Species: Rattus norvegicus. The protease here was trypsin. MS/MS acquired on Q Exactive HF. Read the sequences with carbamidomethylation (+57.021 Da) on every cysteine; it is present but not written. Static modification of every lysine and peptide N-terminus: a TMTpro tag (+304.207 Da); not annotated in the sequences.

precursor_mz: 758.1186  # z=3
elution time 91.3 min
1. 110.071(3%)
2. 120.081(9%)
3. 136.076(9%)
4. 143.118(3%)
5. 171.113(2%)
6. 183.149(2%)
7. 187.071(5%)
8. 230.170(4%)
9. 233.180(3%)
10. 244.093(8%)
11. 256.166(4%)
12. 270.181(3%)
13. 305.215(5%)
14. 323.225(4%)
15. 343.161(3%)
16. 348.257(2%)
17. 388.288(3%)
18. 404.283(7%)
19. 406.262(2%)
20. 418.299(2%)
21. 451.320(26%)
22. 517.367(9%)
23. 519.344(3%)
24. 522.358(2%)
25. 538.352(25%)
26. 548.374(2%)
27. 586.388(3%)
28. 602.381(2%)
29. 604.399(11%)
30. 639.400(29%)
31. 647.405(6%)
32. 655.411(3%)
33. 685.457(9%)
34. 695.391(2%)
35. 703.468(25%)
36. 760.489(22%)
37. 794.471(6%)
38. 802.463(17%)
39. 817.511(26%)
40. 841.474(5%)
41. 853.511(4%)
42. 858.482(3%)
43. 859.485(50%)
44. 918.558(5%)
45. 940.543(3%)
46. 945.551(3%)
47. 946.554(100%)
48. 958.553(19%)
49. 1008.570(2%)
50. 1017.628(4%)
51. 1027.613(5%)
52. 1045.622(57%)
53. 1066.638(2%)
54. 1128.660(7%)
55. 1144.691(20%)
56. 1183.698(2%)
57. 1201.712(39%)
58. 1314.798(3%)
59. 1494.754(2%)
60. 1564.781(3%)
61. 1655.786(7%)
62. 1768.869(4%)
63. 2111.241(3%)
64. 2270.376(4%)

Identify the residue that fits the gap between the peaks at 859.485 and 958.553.
Gap 99.068: valine (V), residue mass 99.068.

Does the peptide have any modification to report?
No reportable modification.

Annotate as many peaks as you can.
y1 +K (451.32) | y2 +S (538.35) | y3 +T (639.40) | y4 +Y (802.46) | y5 +G (859.49) | y6 +V (958.55) | y8 +GI (1128.66) | b1 +V (404.28) | b2 +L (517.37) | b3 +S (604.40) | b4 +V (703.47) | b5 +G (760.49) | b6 +G (817.51) | b7 +E (946.55) | b8 +V (1045.62) | b9 +V (1144.69) | b10 +G (1201.71) | b11 +I (1314.80) | y5-H2O (841.47) | y6-H2O (940.54) | b3-H2O (586.39) | b4-H2O (685.46) | b8-H2O (1027.61) | b10-H2O (1183.70) | a7 (918.56) | a8 (1017.63) | internal GI-CO (143.12) | internal GI (171.11) | internal GE (187.07) | internal GGE (244.09) | internal VVG (256.17) | internal VGI (270.18) | internal VGGE (343.16) | imm(Y) (136.08) | tag ion (305.22)

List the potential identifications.
VLSVGGEVVGIVGYTSK
Posterior probability: 0.99

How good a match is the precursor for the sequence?
The error is +0.2 ppm, given a calculated m/z of 758.1185.

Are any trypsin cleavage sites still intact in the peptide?
None were missed.

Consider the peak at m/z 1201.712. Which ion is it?
Assignment for m/z 1201.712: b10, i.e. the first 10 residues (VLSVGGEVVG), charge 1+.